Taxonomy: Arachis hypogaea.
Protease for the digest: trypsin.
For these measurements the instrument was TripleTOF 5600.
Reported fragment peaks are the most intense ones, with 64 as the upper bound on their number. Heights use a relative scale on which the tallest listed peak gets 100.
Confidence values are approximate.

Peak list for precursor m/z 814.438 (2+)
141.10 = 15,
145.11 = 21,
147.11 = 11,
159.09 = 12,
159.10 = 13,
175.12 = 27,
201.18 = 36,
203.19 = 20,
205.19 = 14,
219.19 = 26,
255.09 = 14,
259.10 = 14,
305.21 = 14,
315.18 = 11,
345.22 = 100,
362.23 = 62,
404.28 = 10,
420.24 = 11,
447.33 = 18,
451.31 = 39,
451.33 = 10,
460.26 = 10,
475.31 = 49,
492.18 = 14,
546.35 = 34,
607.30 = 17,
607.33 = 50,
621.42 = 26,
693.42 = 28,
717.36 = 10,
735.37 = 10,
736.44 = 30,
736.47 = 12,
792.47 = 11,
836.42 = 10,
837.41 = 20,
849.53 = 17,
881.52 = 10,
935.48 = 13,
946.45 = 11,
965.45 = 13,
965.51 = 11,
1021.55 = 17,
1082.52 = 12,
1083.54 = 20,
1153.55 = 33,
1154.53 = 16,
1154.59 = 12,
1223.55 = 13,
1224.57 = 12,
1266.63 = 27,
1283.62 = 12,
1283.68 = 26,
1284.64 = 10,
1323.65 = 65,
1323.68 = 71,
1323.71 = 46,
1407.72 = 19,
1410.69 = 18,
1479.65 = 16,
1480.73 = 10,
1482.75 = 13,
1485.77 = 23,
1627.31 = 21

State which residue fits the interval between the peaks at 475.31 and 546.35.
Gap of 71.04 observed, consistent with residue mass 71.04 for alanine (A).

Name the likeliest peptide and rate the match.
* [iTRAQ8plex]-GIAFVNDFDIGR - very strong

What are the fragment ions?
y1+ (175.12); y3+ (345.22); b1+ (362.23); y4+ (460.26); b2+ (475.31); b3+ (546.35); y5+ (607.33); b4+ (693.42); b5+ (792.47); b7+ (1021.55); y9+ (1082.52); y10+ (1153.55); y11+ (1266.63); b9+ (1283.68)

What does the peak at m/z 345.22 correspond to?
The signal at m/z 345.22 corresponds to y3+, namely the last 3 residues (IGR), charge 1+.

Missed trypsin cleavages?
The peptide contains none.

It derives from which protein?
Beta-galactosidase (Ahy_A08g038958, A0A445BUV0), residues 665 to 676.